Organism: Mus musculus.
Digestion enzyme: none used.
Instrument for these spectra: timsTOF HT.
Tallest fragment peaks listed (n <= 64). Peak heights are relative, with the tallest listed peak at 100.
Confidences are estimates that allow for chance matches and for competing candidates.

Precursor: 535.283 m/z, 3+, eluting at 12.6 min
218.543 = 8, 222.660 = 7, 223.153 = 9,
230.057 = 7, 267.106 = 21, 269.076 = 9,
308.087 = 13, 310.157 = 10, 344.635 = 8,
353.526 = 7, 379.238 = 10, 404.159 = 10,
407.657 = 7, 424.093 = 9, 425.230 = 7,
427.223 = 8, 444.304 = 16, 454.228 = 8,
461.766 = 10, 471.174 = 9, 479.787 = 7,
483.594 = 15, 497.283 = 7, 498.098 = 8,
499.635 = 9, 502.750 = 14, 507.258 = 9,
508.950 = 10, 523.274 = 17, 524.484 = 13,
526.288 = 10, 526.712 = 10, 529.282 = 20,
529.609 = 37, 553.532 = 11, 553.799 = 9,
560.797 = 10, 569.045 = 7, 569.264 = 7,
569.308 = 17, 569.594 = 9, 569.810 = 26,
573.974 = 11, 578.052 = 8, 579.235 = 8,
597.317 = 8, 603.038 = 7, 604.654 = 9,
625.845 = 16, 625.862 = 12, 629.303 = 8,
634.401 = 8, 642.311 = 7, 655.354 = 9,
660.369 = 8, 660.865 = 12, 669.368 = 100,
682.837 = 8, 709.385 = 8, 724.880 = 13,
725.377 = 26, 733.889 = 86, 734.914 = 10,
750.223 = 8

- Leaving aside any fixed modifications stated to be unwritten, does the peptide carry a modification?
  Nope.

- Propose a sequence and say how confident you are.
  HESIHNEVVDRLR (secure, 99%)

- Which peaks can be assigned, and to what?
  222.660 [y3++], 267.106 [b2], 379.238 [y6++], 444.304 [y3], 529.282 [precursor-H2O+++], 529.609 [precursor-NH3+++], 560.797 [y9-NH3++], 569.308 [y9++], 625.845 [y10++], 660.369 [y11-H2O++], 660.865 [y11-NH3++], 669.368 [y11++], 724.880 [y12-H2O++], 725.377 [y12-NH3++], 733.889 [y12++]

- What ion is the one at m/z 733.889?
  Identity of m/z 733.889: y12++ - the last 12 residues (ESIHNEVVDRLR), charge 2+.

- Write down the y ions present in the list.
  y3, y6, y9, y10, y11 and y12.

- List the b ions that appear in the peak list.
  b2.

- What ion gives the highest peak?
  That peak, m/z 669.368, is y11++: the last 11 residues (SIHNEVVDRLR), charge 2+.